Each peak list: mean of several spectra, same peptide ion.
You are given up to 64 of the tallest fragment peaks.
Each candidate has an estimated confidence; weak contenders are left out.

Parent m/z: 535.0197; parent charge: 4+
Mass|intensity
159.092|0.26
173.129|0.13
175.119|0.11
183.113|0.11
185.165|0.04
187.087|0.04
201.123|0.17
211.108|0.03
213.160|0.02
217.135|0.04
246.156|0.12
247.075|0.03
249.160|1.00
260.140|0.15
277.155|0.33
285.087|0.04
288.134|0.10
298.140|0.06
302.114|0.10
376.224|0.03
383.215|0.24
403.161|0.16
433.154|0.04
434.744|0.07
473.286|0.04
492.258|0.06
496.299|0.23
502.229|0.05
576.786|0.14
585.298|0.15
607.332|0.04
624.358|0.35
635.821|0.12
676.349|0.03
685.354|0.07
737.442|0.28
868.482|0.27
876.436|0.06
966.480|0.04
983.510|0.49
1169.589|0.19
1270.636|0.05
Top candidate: M[Oxidation]SEKYIVTWDMLQIHAR
Match probability: 99%
Chemical formula: C95H149N25O27S2; Calculated monoisotopic mass: 2136.0496 Da; Explained intensity: 95%; Residues the ladder does not order: M1-I6
Fragment annotation:
249.160	internal YI-CO
983.510	y8
624.358	y5
277.155	internal YI
737.442	y6
868.482	y7
159.092	imm. W
383.215	y3
496.299	y4
1169.589	y9
201.123	internal VT
403.161	internal TWD
260.140	internal TW-CO
585.298	y9++
576.786	y9-NH3++
173.129	internal VT-CO
635.821	y10++
246.156	y2
175.119	y1
183.113	internal VT-H2O
302.114	internal WD
288.134	internal TW
434.744	y7++
685.354	y11++
492.258	y8++
1270.636	y10
502.229	internal VTWD
607.332	y5-NH3
433.154	internal WDM
185.165	internal IV-CO
966.480	y8-NH3
247.075	internal DM
376.224	internal YIV
676.349	y11-H2O++
213.160	internal IV

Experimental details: Sample origin: Escherichia coli. The method of fragmentation was HCD.